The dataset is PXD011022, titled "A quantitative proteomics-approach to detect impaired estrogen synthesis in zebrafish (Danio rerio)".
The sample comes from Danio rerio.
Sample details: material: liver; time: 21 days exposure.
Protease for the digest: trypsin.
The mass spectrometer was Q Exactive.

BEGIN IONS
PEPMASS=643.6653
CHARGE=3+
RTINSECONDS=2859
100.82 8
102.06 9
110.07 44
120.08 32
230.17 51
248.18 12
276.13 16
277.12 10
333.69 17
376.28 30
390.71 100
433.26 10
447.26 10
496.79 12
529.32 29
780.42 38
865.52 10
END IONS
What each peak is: 102.06 immonium E, 110.07 immonium H, 120.08 immonium F, 230.17 intact tag, 276.13 y2-H2O, 277.12 y2-NH3, 333.69 b4²⁺, 390.71 b5²⁺, 447.26 b6²⁺, 496.79 b7²⁺, 529.32 b3, 780.42 b5
Best hit: (+229.16)-LGEHNIVINEGTEQF
Estimated confidence: 0.90
Modified residues: a TMT 6/10/11-plex tag on the N-terminus
Precursor error: -5.3 ppm
Share of listed intensity explained: 84%
Bond coverage: 5 of 14
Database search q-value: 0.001
Neutral mass: 1927.974 Da
Cleavage: one end was not made by the enzyme
Residues the ladder does not order: L1-E3, I8-F15